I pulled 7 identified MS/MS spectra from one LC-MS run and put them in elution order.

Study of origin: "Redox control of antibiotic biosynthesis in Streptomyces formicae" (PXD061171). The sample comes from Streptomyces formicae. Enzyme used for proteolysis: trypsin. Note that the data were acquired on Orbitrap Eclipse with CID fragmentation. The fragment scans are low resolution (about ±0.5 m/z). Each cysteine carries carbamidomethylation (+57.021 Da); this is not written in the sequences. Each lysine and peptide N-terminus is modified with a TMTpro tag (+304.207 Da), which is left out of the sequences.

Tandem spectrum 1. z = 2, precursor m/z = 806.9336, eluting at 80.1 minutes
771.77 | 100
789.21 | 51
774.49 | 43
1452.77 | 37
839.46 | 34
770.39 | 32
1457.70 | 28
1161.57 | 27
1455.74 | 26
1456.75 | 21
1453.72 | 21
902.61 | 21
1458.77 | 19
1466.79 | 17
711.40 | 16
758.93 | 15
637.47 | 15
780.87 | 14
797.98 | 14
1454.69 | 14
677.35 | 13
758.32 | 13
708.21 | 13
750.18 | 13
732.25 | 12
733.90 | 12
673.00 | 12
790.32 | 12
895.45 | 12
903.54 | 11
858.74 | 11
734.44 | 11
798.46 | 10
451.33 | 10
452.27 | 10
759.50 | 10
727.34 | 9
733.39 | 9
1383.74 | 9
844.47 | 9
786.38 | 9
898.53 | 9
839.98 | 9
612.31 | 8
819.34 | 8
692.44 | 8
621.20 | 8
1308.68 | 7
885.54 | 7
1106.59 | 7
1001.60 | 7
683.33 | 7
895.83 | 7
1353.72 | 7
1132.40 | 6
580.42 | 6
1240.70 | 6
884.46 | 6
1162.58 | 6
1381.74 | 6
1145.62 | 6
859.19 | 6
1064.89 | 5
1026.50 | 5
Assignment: FCVQPGLFQGR [99%]
Molecular formula: C67[13C]7H114N18[15N]2O18S | Share of listed intensity explained: 26% | Precursor neutral mass: 1611.853 Da | Order not fixed by the main ion series: G6-L7, F8-Q9, G10-R11
Annotation:
771.77 | 100 [unassigned]
789.21 | 51 [unassigned]
774.49 | 43 [y7]
1452.77 | 37 [unassigned]
839.46 | 34 [b4]
770.39 | 32 [unassigned]
1457.70 | 28 [unassigned]
1161.57 | 27 [y10]
1455.74 | 26 [unassigned]
1456.75 | 21 [unassigned]
1453.72 | 21 [unassigned]
902.61 | 21 [y8]
1458.77 | 19 [unassigned]
1466.79 | 17 [unassigned]
711.40 | 16 [b3]
758.93 | 15 [unassigned]
637.47 | 15 [unassigned]
780.87 | 14 [unassigned]
797.98 | 14 [precursor-H2O++]
1454.69 | 14 [unassigned]
677.35 | 13 [y6]
758.32 | 13 [unassigned]
708.21 | 13 [unassigned]
750.18 | 13 [unassigned]
732.25 | 12 [unassigned]
733.90 | 12 [unassigned]
673.00 | 12 [unassigned]
790.32 | 12 [unassigned]
895.45 | 12 [unassigned]
903.54 | 11 [y8 M+1]
858.74 | 11 [unassigned]
734.44 | 11 [unassigned]
798.46 | 10 [unassigned]
451.33 | 10 [unassigned]
452.27 | 10 [b1]
759.50 | 10 [unassigned]
727.34 | 9 [unassigned]
733.39 | 9 [unassigned]
1383.74 | 9 [unassigned]
844.47 | 9 [unassigned]
786.38 | 9 [unassigned]
898.53 | 9 [unassigned]
839.98 | 9 [unassigned]
612.31 | 8 [b2]
819.34 | 8 [unassigned]
692.44 | 8 [unassigned]
621.20 | 8 [unassigned]
1308.68 | 7 [unassigned]
885.54 | 7 [y8-NH3]
1106.59 | 7 [b7]
1001.60 | 7 [y9]
683.33 | 7 [a3]
895.83 | 7 [unassigned]
1353.72 | 7 [a9]
1132.40 | 6 [unassigned]
580.42 | 6 [unassigned]
1240.70 | 6 [unassigned]
884.46 | 6 [y8-H2O]
1162.58 | 6 [y10 M+1]
1381.74 | 6 [b9]
1145.62 | 6 [unassigned]
859.19 | 6 [unassigned]
1064.89 | 5 [unassigned]
1026.50 | 5 [unassigned]

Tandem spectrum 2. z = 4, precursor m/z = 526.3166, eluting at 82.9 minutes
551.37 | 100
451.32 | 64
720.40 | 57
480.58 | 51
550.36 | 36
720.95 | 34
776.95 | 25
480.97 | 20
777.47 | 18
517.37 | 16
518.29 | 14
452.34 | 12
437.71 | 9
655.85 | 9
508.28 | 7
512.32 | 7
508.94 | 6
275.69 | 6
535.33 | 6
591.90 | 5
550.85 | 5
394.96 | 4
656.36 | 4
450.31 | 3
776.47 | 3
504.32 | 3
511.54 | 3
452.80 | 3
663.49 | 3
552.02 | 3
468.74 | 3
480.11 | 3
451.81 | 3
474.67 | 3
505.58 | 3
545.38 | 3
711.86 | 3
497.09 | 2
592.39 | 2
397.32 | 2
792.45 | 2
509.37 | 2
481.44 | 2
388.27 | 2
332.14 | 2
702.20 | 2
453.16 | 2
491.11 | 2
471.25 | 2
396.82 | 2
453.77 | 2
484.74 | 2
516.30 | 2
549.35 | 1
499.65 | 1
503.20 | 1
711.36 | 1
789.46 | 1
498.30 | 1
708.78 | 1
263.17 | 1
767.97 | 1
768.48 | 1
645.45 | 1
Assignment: EHTVVAQLQELVK [99%]
Molecular formula: C82[13C]14H162N20[15N]4O27 | Share of listed intensity explained: 37% | Precursor neutral mass: 2101.237 Da | Order not fixed by the main ion series: E1-Q7
Annotation:
551.37 | 100 [unassigned]
451.32 | 64 [y1]
720.40 | 57 [b10++]
480.58 | 51 [unassigned]
550.36 | 36 [y2]
720.95 | 34 [unassigned]
776.95 | 25 [b11++]
480.97 | 20 [unassigned]
777.47 | 18 [unassigned]
517.37 | 16 [y6++]
518.29 | 14 [unassigned]
452.34 | 12 [unassigned]
437.71 | 9 [unassigned]
655.85 | 9 [b9++]
508.28 | 7 [unassigned]
512.32 | 7 [unassigned]
508.94 | 6 [unassigned]
275.69 | 6 [unassigned]
535.33 | 6 [b7++]
591.90 | 5 [b8++]
550.85 | 5 [unassigned]
394.96 | 4 [unassigned]
656.36 | 4 [unassigned]
450.31 | 3 [unassigned]
776.47 | 3 [unassigned]
504.32 | 3 [unassigned]
511.54 | 3 [unassigned]
452.80 | 3 [unassigned]
663.49 | 3 [y3]
552.02 | 3 [unassigned]
468.74 | 3 [unassigned]
480.11 | 3 [unassigned]
451.81 | 3 [unassigned]
474.67 | 3 [unassigned]
505.58 | 3 [unassigned]
545.38 | 3 [unassigned]
711.86 | 3 [unassigned]
497.09 | 2 [unassigned]
592.39 | 2 [unassigned]
397.32 | 2 [unassigned]
792.45 | 2 [y4]
509.37 | 2 [unassigned]
481.44 | 2 [unassigned]
388.27 | 2 [unassigned]
332.14 | 2 [unassigned]
702.20 | 2 [unassigned]
453.16 | 2 [unassigned]
491.11 | 2 [unassigned]
471.25 | 2 [unassigned]
396.82 | 2 [unassigned]
453.77 | 2 [unassigned]
484.74 | 2 [unassigned]
516.30 | 2 [unassigned]
549.35 | 1 [unassigned]
499.65 | 1 [unassigned]
503.20 | 1 [unassigned]
711.36 | 1 [unassigned]
789.46 | 1 [unassigned]
498.30 | 1 [unassigned]
708.78 | 1 [unassigned]
263.17 | 1 [unassigned]
767.97 | 1 [unassigned]
768.48 | 1 [unassigned]
645.45 | 1 [unassigned]

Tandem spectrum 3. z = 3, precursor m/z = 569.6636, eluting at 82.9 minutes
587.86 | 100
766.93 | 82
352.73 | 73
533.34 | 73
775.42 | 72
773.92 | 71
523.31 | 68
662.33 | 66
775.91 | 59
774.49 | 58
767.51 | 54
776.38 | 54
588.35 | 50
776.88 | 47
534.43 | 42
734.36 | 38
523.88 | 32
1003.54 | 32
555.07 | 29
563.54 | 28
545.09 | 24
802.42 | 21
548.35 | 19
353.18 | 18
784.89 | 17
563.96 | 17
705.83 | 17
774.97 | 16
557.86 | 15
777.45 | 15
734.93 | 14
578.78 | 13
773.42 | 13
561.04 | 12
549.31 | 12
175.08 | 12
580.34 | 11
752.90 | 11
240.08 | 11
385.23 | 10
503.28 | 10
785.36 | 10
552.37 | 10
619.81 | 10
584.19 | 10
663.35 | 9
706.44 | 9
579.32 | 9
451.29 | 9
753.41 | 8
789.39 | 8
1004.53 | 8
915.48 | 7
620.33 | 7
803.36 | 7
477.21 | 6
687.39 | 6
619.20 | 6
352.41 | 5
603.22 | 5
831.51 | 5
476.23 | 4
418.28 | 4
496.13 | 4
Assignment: LDELIDRYPLR [99%]
Molecular formula: C71[13C]7H128N18[15N]2O22 | Share of listed intensity explained: 44% | Precursor neutral mass: 1705.969 Da | Order not fixed by the main ion series: I5-D6, P9-L10
Annotation:
587.86 | 100 [y9++]
766.93 | 82 [b10++]
352.73 | 73 [y5++]
533.34 | 73 [b2]
775.42 | 72 [b4]
773.92 | 71 [unassigned]
523.31 | 68 [y8++]
662.33 | 66 [b3]
775.91 | 59 [unassigned]
774.49 | 58 [unassigned]
767.51 | 54 [unassigned]
776.38 | 54 [unassigned]
588.35 | 50 [unassigned]
776.88 | 47 [unassigned]
534.43 | 42 [unassigned]
734.36 | 38 [unassigned]
523.88 | 32 [unassigned]
1003.54 | 32 [b6]
555.07 | 29 [unassigned]
563.54 | 28 [unassigned]
545.09 | 24 [unassigned]
802.42 | 21 [y6-NH3]
548.35 | 19 [y4]
353.18 | 18 [unassigned]
784.89 | 17 [unassigned]
563.96 | 17 [precursor-H2O+++]
705.83 | 17 [unassigned]
774.97 | 16 [unassigned]
557.86 | 15 [unassigned]
777.45 | 15 [unassigned]
734.93 | 14 [unassigned]
578.78 | 13 [y9-H2O++]
773.42 | 13 [unassigned]
561.04 | 12 [unassigned]
549.31 | 12 [unassigned]
175.08 | 12 [y1]
580.34 | 11 [b7++]
752.90 | 11 [unassigned]
240.08 | 11 [unassigned]
385.23 | 10 [y3]
503.28 | 10 [unassigned]
785.36 | 10 [unassigned]
552.37 | 10 [unassigned]
619.81 | 10 [unassigned]
584.19 | 10 [unassigned]
663.35 | 9 [b3 M+1]
706.44 | 9 [unassigned]
579.32 | 9 [unassigned]
451.29 | 9 [unassigned]
753.41 | 8 [unassigned]
789.39 | 8 [unassigned]
1004.53 | 8 [b6 M+1]
915.48 | 7 [y7-NH3]
620.33 | 7 [unassigned]
803.36 | 7 [y6-NH3 M+1]
477.21 | 6 [unassigned]
687.39 | 6 [y5-NH3]
619.20 | 6 [unassigned]
352.41 | 5 [unassigned]
603.22 | 5 [unassigned]
831.51 | 5 [unassigned]
476.23 | 4 [unassigned]
418.28 | 4 [b1]
496.13 | 4 [unassigned]

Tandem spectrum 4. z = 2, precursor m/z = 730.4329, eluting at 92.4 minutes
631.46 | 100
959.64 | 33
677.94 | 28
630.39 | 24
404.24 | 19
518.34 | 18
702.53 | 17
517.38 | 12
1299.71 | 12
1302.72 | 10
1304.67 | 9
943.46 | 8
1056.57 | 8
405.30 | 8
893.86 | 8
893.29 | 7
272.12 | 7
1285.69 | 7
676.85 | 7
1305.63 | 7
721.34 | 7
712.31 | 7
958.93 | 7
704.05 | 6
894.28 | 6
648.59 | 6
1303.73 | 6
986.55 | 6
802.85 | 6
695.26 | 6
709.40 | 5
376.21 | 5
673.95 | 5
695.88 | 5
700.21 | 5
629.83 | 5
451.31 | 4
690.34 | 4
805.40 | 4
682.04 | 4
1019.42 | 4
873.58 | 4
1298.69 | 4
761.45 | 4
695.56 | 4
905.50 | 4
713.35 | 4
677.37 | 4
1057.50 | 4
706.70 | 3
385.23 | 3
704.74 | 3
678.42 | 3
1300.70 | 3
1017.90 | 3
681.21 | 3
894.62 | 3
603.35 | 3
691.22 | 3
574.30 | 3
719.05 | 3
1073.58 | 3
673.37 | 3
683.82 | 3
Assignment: VIGWIISPDR [90%]
Molecular formula: C62[13C]7H111N15[15N]2O17 | Share of listed intensity explained: 16% | Precursor neutral mass: 1458.851 Da | Order not fixed by the main ion series: W4-I5, P8-D9
Annotation:
631.46 | 100 [unassigned]
959.64 | 33 [unassigned]
677.94 | 28 [unassigned]
630.39 | 24 [unassigned]
404.24 | 19 [b1]
518.34 | 18 [unassigned]
702.53 | 17 [unassigned]
517.38 | 12 [b2]
1299.71 | 12 [unassigned]
1302.72 | 10 [unassigned]
1304.67 | 9 [unassigned]
943.46 | 8 [y8]
1056.57 | 8 [y9]
405.30 | 8 [unassigned]
893.86 | 8 [unassigned]
893.29 | 7 [unassigned]
272.12 | 7 [y2-H2O]
1285.69 | 7 [b9]
676.85 | 7 [unassigned]
1305.63 | 7 [unassigned]
721.34 | 7 [unassigned]
712.31 | 7 [unassigned]
958.93 | 7 [unassigned]
704.05 | 6 [unassigned]
894.28 | 6 [unassigned]
648.59 | 6 [unassigned]
1303.73 | 6 [unassigned]
986.55 | 6 [b6]
802.85 | 6 [unassigned]
695.26 | 6 [unassigned]
709.40 | 5 [unassigned]
376.21 | 5 [a1]
673.95 | 5 [unassigned]
695.88 | 5 [unassigned]
700.21 | 5 [unassigned]
629.83 | 5 [unassigned]
451.31 | 4 [unassigned]
690.34 | 4 [unassigned]
805.40 | 4 [unassigned]
682.04 | 4 [unassigned]
1019.42 | 4 [unassigned]
873.58 | 4 [b5]
1298.69 | 4 [unassigned]
761.45 | 4 [unassigned]
695.56 | 4 [unassigned]
905.50 | 4 [unassigned]
713.35 | 4 [unassigned]
677.37 | 4 [unassigned]
1057.50 | 4 [y9 M+1]
706.70 | 3 [unassigned]
385.23 | 3 [unassigned]
704.74 | 3 [unassigned]
678.42 | 3 [unassigned]
1300.70 | 3 [unassigned]
1017.90 | 3 [unassigned]
681.21 | 3 [unassigned]
894.62 | 3 [unassigned]
603.35 | 3 [unassigned]
691.22 | 3 [unassigned]
574.30 | 3 [b3]
719.05 | 3 [unassigned]
1073.58 | 3 [b7]
673.37 | 3 [unassigned]
683.82 | 3 [unassigned]

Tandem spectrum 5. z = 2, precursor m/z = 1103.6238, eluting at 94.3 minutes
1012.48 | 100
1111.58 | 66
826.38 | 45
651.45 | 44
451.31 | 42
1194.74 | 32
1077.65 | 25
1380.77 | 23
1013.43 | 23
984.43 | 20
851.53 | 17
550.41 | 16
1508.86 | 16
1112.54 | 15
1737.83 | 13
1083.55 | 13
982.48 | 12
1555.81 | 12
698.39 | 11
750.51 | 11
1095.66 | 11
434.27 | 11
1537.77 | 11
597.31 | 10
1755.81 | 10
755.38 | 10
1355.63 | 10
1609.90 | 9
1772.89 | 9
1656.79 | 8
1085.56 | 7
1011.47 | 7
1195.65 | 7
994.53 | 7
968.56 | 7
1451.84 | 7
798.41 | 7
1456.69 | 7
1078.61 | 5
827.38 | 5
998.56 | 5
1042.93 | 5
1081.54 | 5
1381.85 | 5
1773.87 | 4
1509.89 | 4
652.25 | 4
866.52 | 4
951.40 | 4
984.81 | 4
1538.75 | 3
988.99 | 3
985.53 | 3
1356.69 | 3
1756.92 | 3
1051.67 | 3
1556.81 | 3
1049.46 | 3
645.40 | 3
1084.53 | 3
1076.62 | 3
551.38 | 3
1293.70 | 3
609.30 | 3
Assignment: EYTGAWVPFTVTVK [99%]
Molecular formula: C93[13C]14H162N18[15N]4O27 | Share of listed intensity explained: 89% | Precursor neutral mass: 2205.233 Da | Order not fixed by the main ion series: none
Annotation:
1012.48 | 100 [b6]
1111.58 | 66 [b7]
826.38 | 45 [b5]
651.45 | 44 [y3]
451.31 | 42 [y1]
1194.74 | 32 [y8]
1077.65 | 25 [y7-H2O]
1380.77 | 23 [y9]
1013.43 | 23 [b6 M+1]
984.43 | 20 [a6]
851.53 | 17 [y5]
550.41 | 16 [y2]
1508.86 | 16 [y11]
1112.54 | 15 [b7 M+1]
1737.83 | 13 [b13-H2O]
1083.55 | 13 [a7]
982.48 | 12 [unassigned]
1555.81 | 12 [b11]
698.39 | 11 [b3]
750.51 | 11 [y4]
1095.66 | 11 [y7]
434.27 | 11 [b1]
1537.77 | 11 [b11-H2O]
597.31 | 10 [b2]
1755.81 | 10 [b13]
755.38 | 10 [b4]
1355.63 | 10 [b9]
1609.90 | 9 [y12]
1772.89 | 9 [y13]
1656.79 | 8 [b12]
1085.56 | 7 [unassigned]
1011.47 | 7 [unassigned]
1195.65 | 7 [y8 M+1]
994.53 | 7 [b6-H2O]
968.56 | 7 [unassigned]
1451.84 | 7 [y10]
798.41 | 7 [a5]
1456.69 | 7 [b10]
1078.61 | 5 [unassigned]
827.38 | 5 [b5 M+1]
998.56 | 5 [y6]
1042.93 | 5 [unassigned]
1081.54 | 5 [unassigned]
1381.85 | 5 [y9 M+1]
1773.87 | 4 [y13 M+1]
1509.89 | 4 [y11 M+1]
652.25 | 4 [unassigned]
866.52 | 4 [unassigned]
951.40 | 4 [unassigned]
984.81 | 4 [unassigned]
1538.75 | 3 [b11-H2O M+1]
988.99 | 3 [unassigned]
985.53 | 3 [unassigned]
1356.69 | 3 [b9 M+1]
1756.92 | 3 [b13 M+1]
1051.67 | 3 [unassigned]
1556.81 | 3 [b11 M+1]
1049.46 | 3 [unassigned]
645.40 | 3 [unassigned]
1084.53 | 3 [unassigned]
1076.62 | 3 [unassigned]
551.38 | 3 [y2 M+1]
1293.70 | 3 [unassigned]
609.30 | 3 [unassigned]

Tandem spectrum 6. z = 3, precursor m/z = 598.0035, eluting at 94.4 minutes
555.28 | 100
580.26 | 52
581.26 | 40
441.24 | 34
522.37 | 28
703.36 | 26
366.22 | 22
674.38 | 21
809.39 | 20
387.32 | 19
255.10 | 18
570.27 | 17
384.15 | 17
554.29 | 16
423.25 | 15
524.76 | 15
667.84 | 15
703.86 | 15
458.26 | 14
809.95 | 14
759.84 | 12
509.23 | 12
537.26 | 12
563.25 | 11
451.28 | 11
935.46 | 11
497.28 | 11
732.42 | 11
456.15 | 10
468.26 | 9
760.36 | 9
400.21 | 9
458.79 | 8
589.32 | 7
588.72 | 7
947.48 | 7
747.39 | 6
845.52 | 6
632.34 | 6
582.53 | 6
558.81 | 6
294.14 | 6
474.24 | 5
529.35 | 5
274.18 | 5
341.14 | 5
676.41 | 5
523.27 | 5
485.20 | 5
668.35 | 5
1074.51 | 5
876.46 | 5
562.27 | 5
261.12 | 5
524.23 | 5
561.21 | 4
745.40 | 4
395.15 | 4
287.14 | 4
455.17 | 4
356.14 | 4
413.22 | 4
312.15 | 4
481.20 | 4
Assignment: AGGELIAEAM[Oxidation]AALVR [90%]
Molecular formula: C71[13C]7H135N19[15N]2O24S | Share of listed intensity explained: 27% | Precursor neutral mass: 1790.989 Da | Order not fixed by the main ion series: A1-L5
Annotation:
555.28 | 100 [unassigned]
580.26 | 52 [unassigned]
581.26 | 40 [unassigned]
441.24 | 34 [y4-NH3]
522.37 | 28 [unassigned]
703.36 | 26 [b12++]
366.22 | 22 [unassigned]
674.38 | 21 [unassigned]
809.39 | 20 [b14++]
387.32 | 19 [y3]
255.10 | 18 [unassigned]
570.27 | 17 [unassigned]
384.15 | 17 [unassigned]
554.29 | 16 [unassigned]
423.25 | 15 [unassigned]
524.76 | 15 [unassigned]
667.84 | 15 [b11++]
703.86 | 15 [unassigned]
458.26 | 14 [y4]
809.95 | 14 [unassigned]
759.84 | 12 [b13++]
509.23 | 12 [unassigned]
537.26 | 12 [unassigned]
563.25 | 11 [unassigned]
451.28 | 11 [unassigned]
935.46 | 11 [unassigned]
497.28 | 11 [unassigned]
732.42 | 11 [b5]
456.15 | 10 [unassigned]
468.26 | 9 [unassigned]
760.36 | 9 [unassigned]
400.21 | 9 [unassigned]
458.79 | 8 [b7++]
589.32 | 7 [unassigned]
588.72 | 7 [unassigned]
947.48 | 7 [y9]
747.39 | 6 [y7]
845.52 | 6 [b6]
632.34 | 6 [b10++]
582.53 | 6 [unassigned]
558.81 | 6 [b9++]
294.14 | 6 [unassigned]
474.24 | 5 [y9++]
529.35 | 5 [y5]
274.18 | 5 [y2]
341.14 | 5 [unassigned]
676.41 | 5 [y6]
523.27 | 5 [unassigned]
485.20 | 5 [unassigned]
668.35 | 5 [unassigned]
1074.51 | 5 [unassigned]
876.46 | 5 [y8]
562.27 | 5 [unassigned]
261.12 | 5 [unassigned]
524.23 | 5 [unassigned]
561.21 | 4 [unassigned]
745.40 | 4 [unassigned]
395.15 | 4 [unassigned]
287.14 | 4 [unassigned]
455.17 | 4 [unassigned]
356.14 | 4 [unassigned]
413.22 | 4 [unassigned]
312.15 | 4 [unassigned]
481.20 | 4 [unassigned]

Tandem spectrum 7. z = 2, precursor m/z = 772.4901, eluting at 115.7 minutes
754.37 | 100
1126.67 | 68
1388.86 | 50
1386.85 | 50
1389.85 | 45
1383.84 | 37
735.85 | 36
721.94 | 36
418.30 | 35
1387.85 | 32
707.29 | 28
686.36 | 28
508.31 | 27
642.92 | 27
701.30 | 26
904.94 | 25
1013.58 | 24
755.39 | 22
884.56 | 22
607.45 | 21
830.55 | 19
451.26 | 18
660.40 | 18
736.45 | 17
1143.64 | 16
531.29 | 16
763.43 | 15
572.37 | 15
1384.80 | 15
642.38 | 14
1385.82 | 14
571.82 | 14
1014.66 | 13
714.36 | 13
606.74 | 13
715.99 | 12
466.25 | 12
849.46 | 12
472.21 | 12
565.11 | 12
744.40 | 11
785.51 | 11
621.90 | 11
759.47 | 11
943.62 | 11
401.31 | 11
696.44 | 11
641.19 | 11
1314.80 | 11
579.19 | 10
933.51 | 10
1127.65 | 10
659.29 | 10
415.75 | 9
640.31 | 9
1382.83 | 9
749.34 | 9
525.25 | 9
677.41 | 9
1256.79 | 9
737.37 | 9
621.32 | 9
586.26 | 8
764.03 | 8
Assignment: ILEVALAELLR [99%]
Molecular formula: C65[13C]7H127N15[15N]2O19 | Share of listed intensity explained: 26% | Precursor neutral mass: 1542.966 Da | Order not fixed by the main ion series: A7-E8, L10-R11
Annotation:
754.37 | 100 [unassigned]
1126.67 | 68 [y10]
1388.86 | 50 [unassigned]
1386.85 | 50 [unassigned]
1389.85 | 45 [unassigned]
1383.84 | 37 [unassigned]
735.85 | 36 [unassigned]
721.94 | 36 [unassigned]
418.30 | 35 [b1]
1387.85 | 32 [unassigned]
707.29 | 28 [unassigned]
686.36 | 28 [unassigned]
508.31 | 27 [unassigned]
642.92 | 27 [unassigned]
701.30 | 26 [unassigned]
904.94 | 25 [unassigned]
1013.58 | 24 [y9]
755.39 | 22 [unassigned]
884.56 | 22 [y8]
607.45 | 21 [unassigned]
830.55 | 19 [b5]
451.26 | 18 [unassigned]
660.40 | 18 [b3]
736.45 | 17 [unassigned]
1143.64 | 16 [b8]
531.29 | 16 [b2]
763.43 | 15 [precursor-H2O++]
572.37 | 15 [unassigned]
1384.80 | 15 [unassigned]
642.38 | 14 [b3-H2O]
1385.82 | 14 [unassigned]
571.82 | 14 [unassigned]
1014.66 | 13 [unassigned]
714.36 | 13 [y6]
606.74 | 13 [unassigned]
715.99 | 12 [unassigned]
466.25 | 12 [unassigned]
849.46 | 12 [unassigned]
472.21 | 12 [unassigned]
565.11 | 12 [unassigned]
744.40 | 11 [unassigned]
785.51 | 11 [y7]
621.90 | 11 [unassigned]
759.47 | 11 [b4]
943.62 | 11 [b6]
401.31 | 11 [y3]
696.44 | 11 [y6-H2O]
641.19 | 11 [unassigned]
1314.80 | 11 [unassigned]
579.19 | 10 [unassigned]
933.51 | 10 [unassigned]
1127.65 | 10 [y10 M+1]
659.29 | 10 [unassigned]
415.75 | 9 [unassigned]
640.31 | 9 [unassigned]
1382.83 | 9 [unassigned]
749.34 | 9 [unassigned]
525.25 | 9 [unassigned]
677.41 | 9 [unassigned]
1256.79 | 9 [b9]
737.37 | 9 [unassigned]
621.32 | 9 [unassigned]
586.26 | 8 [unassigned]
764.03 | 8 [unassigned]